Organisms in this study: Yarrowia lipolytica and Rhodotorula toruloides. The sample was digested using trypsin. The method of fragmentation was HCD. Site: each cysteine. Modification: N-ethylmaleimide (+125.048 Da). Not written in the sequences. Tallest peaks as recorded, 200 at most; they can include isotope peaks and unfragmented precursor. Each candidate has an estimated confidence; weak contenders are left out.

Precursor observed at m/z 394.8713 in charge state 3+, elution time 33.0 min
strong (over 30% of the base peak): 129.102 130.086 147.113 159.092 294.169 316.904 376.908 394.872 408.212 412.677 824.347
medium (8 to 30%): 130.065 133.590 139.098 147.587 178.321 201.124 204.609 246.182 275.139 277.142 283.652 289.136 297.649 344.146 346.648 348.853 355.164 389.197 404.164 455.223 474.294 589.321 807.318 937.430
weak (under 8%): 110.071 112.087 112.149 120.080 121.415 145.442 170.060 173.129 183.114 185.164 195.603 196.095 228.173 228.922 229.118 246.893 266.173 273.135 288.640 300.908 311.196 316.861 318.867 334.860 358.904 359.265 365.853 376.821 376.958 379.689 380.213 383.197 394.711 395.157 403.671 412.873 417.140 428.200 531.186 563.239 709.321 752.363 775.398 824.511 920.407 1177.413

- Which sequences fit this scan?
  1. RHNWDDIVK (confident, 99%)

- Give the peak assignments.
  110.071	immonium H
112.087	immonium R-NH3
129.102	y(1)-H2O
130.086	y(1)-NH3
147.113	y(1)
147.587	b(2)^2
159.092	immonium W
195.603	b(3)-H2O^2
196.095	b(3)-NH3^2
201.124	int(DI-CO)
204.609	b(3)^2
228.173	y(2)-H2O
229.118	int(DI)
246.182	y(2)
266.173	a(2)
277.142	b(2)-NH3
289.136	b(4)-NH3^2
294.169	b(2)
297.649	b(4)^2
344.146	int(DDI)
346.648	b(5)-NH3^2
355.164	b(5)^2
359.265	y(3)
379.689	y(6)-NH3^2
380.213	a(3)
389.197	precursor-NH3^3
394.872	precursor^3
403.671	b(6)-H2O^2
404.164	b(6)-NH3^2
408.212	b(3)
412.677	b(6)^2
417.140	int(WDD)
474.294	y(4)
531.186	int(NWDD)
589.321	y(5)
709.321	b(5)
775.398	y(6)
807.318	b(6)-NH3
824.347	b(6)
920.407	b(7)-NH3
937.430	b(7)

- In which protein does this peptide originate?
  RHTO0S01e14840g1_1 (RHTO0S_01e14840g, A0A061ALB7, Rhodotorula toruloides), residues 120 to 128 (not unique: other genes encoding it, 2).